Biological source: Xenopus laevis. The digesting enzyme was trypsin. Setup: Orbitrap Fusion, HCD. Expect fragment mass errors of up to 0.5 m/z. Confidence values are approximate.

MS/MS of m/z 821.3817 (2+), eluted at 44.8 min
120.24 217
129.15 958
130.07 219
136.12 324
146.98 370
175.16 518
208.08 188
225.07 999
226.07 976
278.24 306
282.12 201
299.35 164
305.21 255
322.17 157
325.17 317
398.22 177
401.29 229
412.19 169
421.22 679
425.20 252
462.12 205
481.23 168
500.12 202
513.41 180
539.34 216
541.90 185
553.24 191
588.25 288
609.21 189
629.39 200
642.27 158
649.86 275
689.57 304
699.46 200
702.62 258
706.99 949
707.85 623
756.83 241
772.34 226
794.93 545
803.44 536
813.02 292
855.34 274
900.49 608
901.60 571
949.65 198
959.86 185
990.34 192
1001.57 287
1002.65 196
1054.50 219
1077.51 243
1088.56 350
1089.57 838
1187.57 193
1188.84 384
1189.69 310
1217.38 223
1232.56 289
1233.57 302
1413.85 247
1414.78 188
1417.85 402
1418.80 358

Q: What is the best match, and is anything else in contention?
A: SHGQELDSSIYFMK
Reliability: 99%

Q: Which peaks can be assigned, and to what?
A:
225.07	b2+
129.15	y1-H2O+
1417.85	y12+
146.98	y1+
1418.80	y12+ 13C
136.12	Imm-Y
278.24	y2+
1232.56	y10+
588.25	y4+
425.20	y3+
1217.38	b11+
1054.50	b10+
120.24	Imm-F
539.34	b5+
282.12	b3+
990.34	y8+
609.21	b11++

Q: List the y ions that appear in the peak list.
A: y1, y2, y3, y4, y8, y10 and y12.

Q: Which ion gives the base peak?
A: It is b2+ at m/z 225.07: the first 2 residues (SH), charge 1+.